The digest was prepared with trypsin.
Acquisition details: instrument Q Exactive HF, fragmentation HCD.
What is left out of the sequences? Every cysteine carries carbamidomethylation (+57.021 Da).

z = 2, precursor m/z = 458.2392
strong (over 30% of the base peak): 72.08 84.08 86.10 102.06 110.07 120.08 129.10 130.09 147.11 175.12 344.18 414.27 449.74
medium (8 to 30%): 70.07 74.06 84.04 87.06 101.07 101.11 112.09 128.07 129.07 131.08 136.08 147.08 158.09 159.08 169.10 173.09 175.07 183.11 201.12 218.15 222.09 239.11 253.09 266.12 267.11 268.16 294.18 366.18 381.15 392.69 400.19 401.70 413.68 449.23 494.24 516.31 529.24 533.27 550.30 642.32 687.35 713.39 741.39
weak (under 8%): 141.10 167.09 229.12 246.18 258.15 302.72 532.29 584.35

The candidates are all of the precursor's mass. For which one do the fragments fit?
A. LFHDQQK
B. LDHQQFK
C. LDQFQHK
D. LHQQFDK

LDHQQFK, listed as B. b and y ions matched: 2 for A, 9 for B, 5 for C and 2 for D.

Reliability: 99%
Peak annotations: y1 147.11, y2 294.18, y4 550.30, y5 687.35, y5^2 344.18, y6^2 401.70, b2 229.12, b3 366.18, b4 494.24, y1-H2O 129.10, y1-NH3 130.09, y4-H2O 532.29, y4-NH3 533.27, y6-H2O^2 392.69, a2 201.12, precursor-H2O^2 449.23, int(DHQ) 381.15, imm(Q-NH3) 84.04, imm(K-NH3) 84.08, imm(L/I) 86.10, imm(Q) 101.07, imm(K) 101.11, imm(H) 110.07, imm(F) 120.08